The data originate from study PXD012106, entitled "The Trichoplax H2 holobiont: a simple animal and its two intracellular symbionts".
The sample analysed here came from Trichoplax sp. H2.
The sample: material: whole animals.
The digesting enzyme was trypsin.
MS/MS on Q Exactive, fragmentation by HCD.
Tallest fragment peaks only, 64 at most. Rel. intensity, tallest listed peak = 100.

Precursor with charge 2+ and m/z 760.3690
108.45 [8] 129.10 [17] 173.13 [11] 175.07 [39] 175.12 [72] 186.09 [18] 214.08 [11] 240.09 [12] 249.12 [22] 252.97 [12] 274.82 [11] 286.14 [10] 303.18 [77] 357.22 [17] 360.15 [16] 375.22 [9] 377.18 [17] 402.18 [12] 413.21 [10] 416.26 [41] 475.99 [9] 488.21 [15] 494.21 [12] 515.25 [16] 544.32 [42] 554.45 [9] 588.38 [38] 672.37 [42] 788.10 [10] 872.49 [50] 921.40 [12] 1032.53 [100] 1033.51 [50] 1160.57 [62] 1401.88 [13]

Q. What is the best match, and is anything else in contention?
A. SSGQQC[+57.0215]LSQQLQR [confident]

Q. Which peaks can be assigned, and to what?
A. 175.07 -> b2, 175.12 -> y1, 186.09 -> internal-GQ, 214.08 -> b3-H2O, 303.18 -> y2, 360.15 -> b4, 402.18 -> internal-QC[+57.0215]L, 416.26 -> y3, 488.21 -> b5, 544.32 -> y4, 672.37 -> y5, 872.49 -> y7, 1032.53 -> y8, 1160.57 -> y9